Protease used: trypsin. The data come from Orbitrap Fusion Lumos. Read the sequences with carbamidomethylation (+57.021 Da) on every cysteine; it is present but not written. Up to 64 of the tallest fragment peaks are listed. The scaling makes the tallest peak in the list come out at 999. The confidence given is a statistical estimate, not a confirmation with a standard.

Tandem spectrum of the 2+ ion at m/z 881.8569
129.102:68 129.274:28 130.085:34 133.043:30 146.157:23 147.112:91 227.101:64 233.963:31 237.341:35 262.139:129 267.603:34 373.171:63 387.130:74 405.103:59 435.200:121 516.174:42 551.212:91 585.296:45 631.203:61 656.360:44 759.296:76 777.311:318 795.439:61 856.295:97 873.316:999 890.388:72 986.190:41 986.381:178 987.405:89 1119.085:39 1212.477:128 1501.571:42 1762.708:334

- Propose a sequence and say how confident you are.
  RYDYCDIPECEDK (very high)

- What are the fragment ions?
  129.10,y1-H2O
130.09,y1-NH3
133.04,immonium C(cam)
147.11,y1
227.10,internal-PE
262.14,y2
373.17,y3-H2O
387.13,internal-PEC
435.20,b3
516.17,internal-PECE
551.21,y4
631.20,internal-PECED
759.30,y6-H2O
777.31,y6
856.30,b6-NH3
873.32,b6
890.39,y7
987.41,y8-H2O
1501.57,b11
1762.71,precursor